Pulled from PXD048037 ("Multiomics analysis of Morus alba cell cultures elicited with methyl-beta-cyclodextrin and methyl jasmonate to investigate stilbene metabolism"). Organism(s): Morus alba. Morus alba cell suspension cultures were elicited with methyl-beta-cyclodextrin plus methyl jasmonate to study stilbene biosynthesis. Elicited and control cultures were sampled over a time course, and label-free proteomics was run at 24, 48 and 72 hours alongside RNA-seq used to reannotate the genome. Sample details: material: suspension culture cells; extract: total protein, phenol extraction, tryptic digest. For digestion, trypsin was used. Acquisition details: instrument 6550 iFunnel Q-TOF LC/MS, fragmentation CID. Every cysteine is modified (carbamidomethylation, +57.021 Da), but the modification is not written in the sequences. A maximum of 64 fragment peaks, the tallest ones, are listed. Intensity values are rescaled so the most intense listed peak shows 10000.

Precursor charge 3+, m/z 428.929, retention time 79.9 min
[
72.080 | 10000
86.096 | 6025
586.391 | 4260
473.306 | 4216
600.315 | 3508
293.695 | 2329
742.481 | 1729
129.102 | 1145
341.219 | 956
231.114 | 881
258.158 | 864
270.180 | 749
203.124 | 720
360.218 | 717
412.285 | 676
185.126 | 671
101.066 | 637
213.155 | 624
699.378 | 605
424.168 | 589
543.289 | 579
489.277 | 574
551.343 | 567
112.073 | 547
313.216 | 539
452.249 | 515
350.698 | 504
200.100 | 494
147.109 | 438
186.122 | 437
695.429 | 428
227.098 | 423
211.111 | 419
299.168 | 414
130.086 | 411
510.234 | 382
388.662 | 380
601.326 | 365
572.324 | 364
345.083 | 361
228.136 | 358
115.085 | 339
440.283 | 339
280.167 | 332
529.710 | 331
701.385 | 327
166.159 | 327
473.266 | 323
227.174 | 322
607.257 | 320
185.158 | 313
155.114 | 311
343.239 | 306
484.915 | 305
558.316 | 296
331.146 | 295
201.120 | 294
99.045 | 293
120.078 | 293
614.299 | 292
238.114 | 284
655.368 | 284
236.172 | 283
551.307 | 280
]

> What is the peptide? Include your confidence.
VMQALGVLLNVK, 99%

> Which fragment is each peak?
72.080: V immonium | 86.096: L/I immonium | 129.102: y1-H2O+ | 130.086: y1-NH3+ | 147.109: y1+ | 185.126: AL internal | 200.100: QA internal | 203.124: a2+ | 227.174: LL internal | 231.114: b2+ | 270.180: LGV internal | 293.695: y5++ | 343.239: y6++ | 360.218: y3+ | 440.283: VLLN internal | 473.306: y4+ | 543.289: b5+ | 586.391: y5+ | 600.315: b6+ | 699.378: b7+ | 742.481: y7+

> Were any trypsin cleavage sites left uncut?
Missed cleavages: none.

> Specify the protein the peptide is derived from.
Heat shock protein STI (L484_019004, W9R4M6, Morus notabilis), residues 180 to 191.